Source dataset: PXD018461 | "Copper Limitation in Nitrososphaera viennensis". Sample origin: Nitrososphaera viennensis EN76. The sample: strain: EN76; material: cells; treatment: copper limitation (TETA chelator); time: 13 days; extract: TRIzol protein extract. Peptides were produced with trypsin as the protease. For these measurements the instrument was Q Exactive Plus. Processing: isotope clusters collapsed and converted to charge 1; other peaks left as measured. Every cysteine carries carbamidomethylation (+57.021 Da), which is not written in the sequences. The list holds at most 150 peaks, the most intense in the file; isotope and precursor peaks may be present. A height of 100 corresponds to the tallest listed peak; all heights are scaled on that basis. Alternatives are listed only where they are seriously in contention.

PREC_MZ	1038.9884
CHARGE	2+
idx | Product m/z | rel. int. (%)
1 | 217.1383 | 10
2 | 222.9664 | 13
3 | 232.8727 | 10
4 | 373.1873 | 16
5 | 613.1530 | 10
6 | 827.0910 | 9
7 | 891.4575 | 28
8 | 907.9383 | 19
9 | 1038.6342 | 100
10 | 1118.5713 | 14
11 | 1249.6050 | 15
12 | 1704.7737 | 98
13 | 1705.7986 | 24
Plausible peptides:
- MIQPDDQMQVSAASEALSR (confidence 60%)
Observed mass: 2075.962 Da
Explained peaks: y11 1118.5713, y12 +M 1249.6050, y16 1704.7737, b3 +MIQ 373.1873, a2 217.1383